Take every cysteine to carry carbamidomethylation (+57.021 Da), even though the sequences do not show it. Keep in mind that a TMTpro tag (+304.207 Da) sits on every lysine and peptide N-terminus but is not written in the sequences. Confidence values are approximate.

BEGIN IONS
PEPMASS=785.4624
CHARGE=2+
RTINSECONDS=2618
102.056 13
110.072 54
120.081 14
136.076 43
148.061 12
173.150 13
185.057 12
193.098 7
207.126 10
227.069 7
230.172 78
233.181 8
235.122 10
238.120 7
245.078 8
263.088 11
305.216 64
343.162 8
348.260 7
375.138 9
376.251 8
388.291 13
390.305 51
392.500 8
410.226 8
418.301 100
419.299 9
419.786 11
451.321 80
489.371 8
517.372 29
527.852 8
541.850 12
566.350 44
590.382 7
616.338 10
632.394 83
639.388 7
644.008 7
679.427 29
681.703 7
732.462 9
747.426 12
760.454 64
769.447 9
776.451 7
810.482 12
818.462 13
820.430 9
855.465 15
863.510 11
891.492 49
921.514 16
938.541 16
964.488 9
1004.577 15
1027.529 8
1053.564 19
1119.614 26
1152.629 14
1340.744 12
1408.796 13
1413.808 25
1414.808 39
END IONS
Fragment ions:
* 451.321 = y1
* 566.350 = y2
* 679.427 = y3
* 810.482 = y4
* 938.541 = y5
* 1053.564 = y6
* 1152.629 = y7
* 418.301 = b1
* 517.372 = b2
* 632.394 = b3
* 760.454 = b4
* 891.492 = b5
* 1004.577 = b6
* 1119.614 = b7
* 921.514 = y5-NH3
* 390.305 = a1
* 489.371 = a2
* 732.462 = a4
* 776.451 = precursor-H2O^2
* 343.162 = int. VDQ
* 305.216 = tag ion
Suggested sequence: LVDQMIDK [high, 99%]
Formula: C57[13C]14H122N12[15N]4O20S | Monoisotopic mass: 1568.9093 Da | Error: +0.6 ppm | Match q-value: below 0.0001 | Source protein: Protein diaphanous homolog 1 (Diaph1, O08808) | Position in protein: 455-462 | Taxon: Mus musculus | Precursor neutral mass: 1568.910 Da

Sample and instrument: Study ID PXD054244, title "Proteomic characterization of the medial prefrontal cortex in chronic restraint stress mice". The analysed material came from Mus musculus. Chronic restraint stress was used to model depression in mice, and proteins of the medial prefrontal cortex were compared between stressed and control mice by TMT-labelled quantitative proteomics. Differential proteins were analysed for functional enrichment, pointing to synaptic function, autophagy and Wnt2b/beta-catenin signalling. Digested with trypsin. Mass spectrometer used: Orbitrap Fusion Lumos.